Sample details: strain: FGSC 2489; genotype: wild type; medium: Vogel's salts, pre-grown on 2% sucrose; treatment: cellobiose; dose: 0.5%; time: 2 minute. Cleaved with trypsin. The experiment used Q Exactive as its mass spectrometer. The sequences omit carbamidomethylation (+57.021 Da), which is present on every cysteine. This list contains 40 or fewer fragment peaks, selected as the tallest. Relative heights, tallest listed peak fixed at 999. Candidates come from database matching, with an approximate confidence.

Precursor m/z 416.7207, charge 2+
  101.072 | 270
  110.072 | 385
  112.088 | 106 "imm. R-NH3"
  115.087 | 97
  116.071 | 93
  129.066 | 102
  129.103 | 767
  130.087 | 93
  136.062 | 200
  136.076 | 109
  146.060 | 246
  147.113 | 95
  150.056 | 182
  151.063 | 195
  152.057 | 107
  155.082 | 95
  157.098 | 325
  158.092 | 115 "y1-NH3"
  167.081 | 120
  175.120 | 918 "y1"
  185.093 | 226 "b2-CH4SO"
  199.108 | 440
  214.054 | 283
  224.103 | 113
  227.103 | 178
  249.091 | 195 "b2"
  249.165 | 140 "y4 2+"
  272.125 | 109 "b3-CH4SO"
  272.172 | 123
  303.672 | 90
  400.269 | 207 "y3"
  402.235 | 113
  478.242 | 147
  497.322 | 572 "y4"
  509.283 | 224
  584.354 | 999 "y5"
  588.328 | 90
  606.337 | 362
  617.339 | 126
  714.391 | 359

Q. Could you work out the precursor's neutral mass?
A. 831.427 Da. Working: subtract the proton mass 1.00728 from the m/z, then multiply by 2.

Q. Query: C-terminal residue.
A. Arginine, R.

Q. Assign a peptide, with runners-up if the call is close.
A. TM(ox)SPPKR (confident, 98%)

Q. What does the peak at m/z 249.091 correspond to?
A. m/z 249.091 represents b2, namely the first 2 residues (TM), charge 1+.

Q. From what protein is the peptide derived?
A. Large ribosomal subunit protein uL1 (crp-74, Q7RZS0), residues 209 to 215.